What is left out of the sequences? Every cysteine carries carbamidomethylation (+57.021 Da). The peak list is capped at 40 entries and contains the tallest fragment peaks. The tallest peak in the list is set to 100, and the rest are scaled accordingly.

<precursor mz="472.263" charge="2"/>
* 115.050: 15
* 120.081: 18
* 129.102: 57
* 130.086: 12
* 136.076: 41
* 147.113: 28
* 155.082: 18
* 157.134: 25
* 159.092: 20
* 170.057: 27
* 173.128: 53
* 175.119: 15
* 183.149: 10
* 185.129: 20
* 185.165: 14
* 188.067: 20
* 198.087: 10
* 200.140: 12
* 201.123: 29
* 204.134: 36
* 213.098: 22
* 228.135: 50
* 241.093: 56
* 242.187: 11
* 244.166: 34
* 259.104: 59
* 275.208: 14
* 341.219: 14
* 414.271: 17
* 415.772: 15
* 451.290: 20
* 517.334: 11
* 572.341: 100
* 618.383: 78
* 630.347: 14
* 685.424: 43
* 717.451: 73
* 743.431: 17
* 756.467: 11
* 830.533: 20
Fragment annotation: [(572.34, "y6"), (259.10, "b3"), (129.10, "y1-H2O"), (241.09, "b3-H2O"), (685.42, "y7"), (204.13, "y2"), (147.11, "y1"), (170.06, "b2-H2O"), (188.07, "b2"), (414.27, "y4"), (130.09, "y1-NH3"), (756.47, "y8")]
Proposed sequence: [+43.0058]-GSAITGPIGK
Assignment confidence: 85%
Other possibilities: something unlisted 15%
Modifications: carbamylation on the N-terminus; Elemental formula: C40H70N12O14; Calculated monoisotopic mass: 942.5134 Da; Bond coverage: 6 of 9; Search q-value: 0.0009; Neutral mass: 942.511 Da; Residues whose order the peaks leave open: G1-S2, T5-G6, P7-I8

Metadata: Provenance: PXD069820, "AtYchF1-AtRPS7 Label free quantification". The sample was prepared from Arabidopsis thaliana. Protease: trypsin. Data were collected with HCD fragmentation on Orbitrap Fusion Lumos.